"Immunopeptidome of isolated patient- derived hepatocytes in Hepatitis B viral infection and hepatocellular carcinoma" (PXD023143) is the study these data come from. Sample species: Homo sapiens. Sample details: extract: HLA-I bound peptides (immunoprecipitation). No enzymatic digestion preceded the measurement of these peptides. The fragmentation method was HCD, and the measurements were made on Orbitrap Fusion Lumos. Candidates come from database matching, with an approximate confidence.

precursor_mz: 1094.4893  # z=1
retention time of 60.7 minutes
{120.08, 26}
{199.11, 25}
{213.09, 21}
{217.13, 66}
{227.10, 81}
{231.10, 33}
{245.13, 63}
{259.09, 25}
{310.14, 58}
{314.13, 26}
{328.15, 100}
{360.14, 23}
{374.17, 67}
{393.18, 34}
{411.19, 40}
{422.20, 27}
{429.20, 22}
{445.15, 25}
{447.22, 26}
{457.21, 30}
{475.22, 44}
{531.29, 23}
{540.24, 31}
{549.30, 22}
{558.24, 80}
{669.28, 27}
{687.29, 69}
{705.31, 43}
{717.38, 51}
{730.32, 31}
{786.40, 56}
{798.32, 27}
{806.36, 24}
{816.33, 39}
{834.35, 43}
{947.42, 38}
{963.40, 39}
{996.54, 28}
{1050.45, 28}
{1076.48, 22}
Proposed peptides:
* FPETTEEEL | near certain, 99%
Molecular formula: C48H71N9O20; Calculated mass: 1093.4815 Da; Share of listed intensity explained: 58%; Bonds covered: 7 of 8; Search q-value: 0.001; Organism: Homo sapiens; Measured neutral mass: 1093.482 Da
Identified fragments: 328.15 is PET internal; 558.24 is PETTE internal; 687.29 is b(6)-H2O; 374.17 is b(3); 217.13 is a(2); 245.13 is b(2); 310.14 is PET-H2O internal; 475.22 is b(4); 705.31 is b(6); 834.35 is b(7); 963.40 is b(8); 816.33 is b(7)-H2O; 947.42 is y(8); 457.21 is b(4)-H2O; 120.08 is immonium F; 447.22 is a(4); 806.36 is a(7); 360.14 is TEE internal; 429.20 is PETT internal; 1076.48 is precursor-H2O